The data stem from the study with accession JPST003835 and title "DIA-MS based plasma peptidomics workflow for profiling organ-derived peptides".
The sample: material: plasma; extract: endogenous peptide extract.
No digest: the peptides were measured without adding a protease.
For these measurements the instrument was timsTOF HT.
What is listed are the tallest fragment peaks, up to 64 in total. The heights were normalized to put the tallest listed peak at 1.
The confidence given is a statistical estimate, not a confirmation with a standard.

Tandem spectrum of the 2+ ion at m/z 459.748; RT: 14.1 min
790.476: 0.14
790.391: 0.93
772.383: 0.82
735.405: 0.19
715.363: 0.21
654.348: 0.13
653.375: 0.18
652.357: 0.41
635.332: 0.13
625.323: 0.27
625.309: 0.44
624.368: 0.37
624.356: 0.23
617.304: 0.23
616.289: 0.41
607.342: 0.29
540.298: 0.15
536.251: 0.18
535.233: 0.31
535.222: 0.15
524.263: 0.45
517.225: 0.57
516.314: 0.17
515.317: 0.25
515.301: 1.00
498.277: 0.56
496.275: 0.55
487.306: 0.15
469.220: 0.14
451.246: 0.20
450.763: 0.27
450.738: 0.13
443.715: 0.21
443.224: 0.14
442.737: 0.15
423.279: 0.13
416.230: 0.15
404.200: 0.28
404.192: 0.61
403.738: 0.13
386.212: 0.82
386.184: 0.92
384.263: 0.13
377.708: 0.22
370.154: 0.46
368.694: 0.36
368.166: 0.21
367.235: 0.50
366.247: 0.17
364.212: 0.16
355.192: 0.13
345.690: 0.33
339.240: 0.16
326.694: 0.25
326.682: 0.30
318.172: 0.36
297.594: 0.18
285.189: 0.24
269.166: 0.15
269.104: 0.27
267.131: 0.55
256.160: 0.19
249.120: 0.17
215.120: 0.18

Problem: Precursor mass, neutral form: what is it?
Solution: Take the m/z, subtract 1.00728, multiply what remains by 2, and you get 917.481 Da.

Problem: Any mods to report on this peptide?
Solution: No modifications to list.

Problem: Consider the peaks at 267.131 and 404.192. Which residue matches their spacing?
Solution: Measured gap 137.061 versus residue mass 137.059: a match to histidine (H).

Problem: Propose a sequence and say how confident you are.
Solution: KGVVMHTF
Assignment confidence: 99%

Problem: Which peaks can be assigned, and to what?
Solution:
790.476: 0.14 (none)
790.391: 0.93 (y7)
772.383: 0.82 (y7-H2O)
735.405: 0.19 (b7-H2O)
715.363: 0.21 (y6-H2O)
654.348: 0.13 (none)
653.375: 0.18 (none)
652.357: 0.41 (b6)
635.332: 0.13 (b6-NH3)
625.323: 0.27 (none)
625.309: 0.44 (none)
624.368: 0.37 (a6)
624.356: 0.23 (none)
617.304: 0.23 (none)
616.289: 0.41 (y5-H2O)
607.342: 0.29 (none)
540.298: 0.15 (none)
536.251: 0.18 (none)
535.233: 0.31 (y4)
535.222: 0.15 (none)
524.263: 0.45 (none)
517.225: 0.57 (y4-H2O)
516.314: 0.17 (none)
515.317: 0.25 (none)
515.301: 1.00 (b5)
498.277: 0.56 (b5-NH3)
496.275: 0.55 (none)
487.306: 0.15 (a5)
469.220: 0.14 (int VMHT)
451.246: 0.20 (none)
450.763: 0.27 (none)
450.738: 0.13 (precursor-H2O²⁺)
443.715: 0.21 (none)
443.224: 0.14 (none)
442.737: 0.15 (none)
423.279: 0.13 (none)
416.230: 0.15 (none)
404.200: 0.28 (none)
404.192: 0.61 (y3)
403.738: 0.13 (none)
386.212: 0.82 (none)
386.184: 0.92 (y3-H2O)
384.263: 0.13 (b4)
377.708: 0.22 (none)
370.154: 0.46 (int MHT)
368.694: 0.36 (b7-NH3²⁺)
368.166: 0.21 (none)
367.235: 0.50 (b4-NH3)
366.247: 0.17 (b4-H2O)
364.212: 0.16 (none)
355.192: 0.13 (none)
345.690: 0.33 (none)
339.240: 0.16 (none)
326.694: 0.25 (none)
326.682: 0.30 (b6²⁺)
318.172: 0.36 (b6-NH3²⁺)
297.594: 0.18 (none)
285.189: 0.24 (b3)
269.166: 0.15 (none)
269.104: 0.27 (none)
267.131: 0.55 (y2)
256.160: 0.19 (none)
249.120: 0.17 (y2-H2O)
215.120: 0.18 (none)